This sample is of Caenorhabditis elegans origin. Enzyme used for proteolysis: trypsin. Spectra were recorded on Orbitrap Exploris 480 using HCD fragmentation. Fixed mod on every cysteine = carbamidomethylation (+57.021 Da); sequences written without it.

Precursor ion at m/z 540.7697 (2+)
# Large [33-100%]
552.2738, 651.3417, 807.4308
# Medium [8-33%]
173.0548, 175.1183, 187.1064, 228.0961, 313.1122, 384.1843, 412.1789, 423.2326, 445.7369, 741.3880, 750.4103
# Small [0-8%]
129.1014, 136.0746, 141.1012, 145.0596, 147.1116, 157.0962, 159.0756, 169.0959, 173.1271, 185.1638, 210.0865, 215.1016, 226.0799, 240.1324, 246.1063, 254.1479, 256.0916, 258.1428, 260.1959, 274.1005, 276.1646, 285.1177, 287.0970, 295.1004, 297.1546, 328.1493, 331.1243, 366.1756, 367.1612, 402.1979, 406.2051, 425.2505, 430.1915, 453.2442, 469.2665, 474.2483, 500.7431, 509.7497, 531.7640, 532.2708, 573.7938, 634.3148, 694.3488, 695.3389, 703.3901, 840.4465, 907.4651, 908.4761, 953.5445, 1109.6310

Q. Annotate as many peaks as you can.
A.
175.1183  y1
276.1646  y2
423.2326  y3
552.2738  y4
651.3417  y5
750.4103  y6
807.4308  y7
908.4761  y8
173.0548  b2
274.1005  b3
331.1243  b4
430.1915  b5
406.2051  y3-NH3
634.3148  y5-NH3
445.7369  y8-H2O^2
474.2483  y9-H2O^2
256.0916  b3-H2O
313.1122  b4-H2O
412.1789  b5-H2O
145.0596  a2
246.1063  a3
402.1979  a5
531.7640  p-H2O^2
129.1014  GV-CO internal
157.0962  GV internal
159.0756  GT internal
240.1324  TGV-H2O internal
258.1428  TGV internal
532.2708  p-H2O^2 isotope

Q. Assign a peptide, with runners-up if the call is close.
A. DGTGVVEFTR
Probability: 99%
Other possibilities: nothing close

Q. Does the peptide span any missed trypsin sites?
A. The peptide contains none.

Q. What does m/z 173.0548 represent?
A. Peak at m/z 173.0548, assigned b2: the first 2 residues (DG), charge 1+.

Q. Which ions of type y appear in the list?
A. y1, y2, y3, y4, y5, y6, y7 and y8.

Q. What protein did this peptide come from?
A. Probable splicing factor, arginine/serine-rich 3 (rsp-3, Q9NEW6), residues 157 to 166.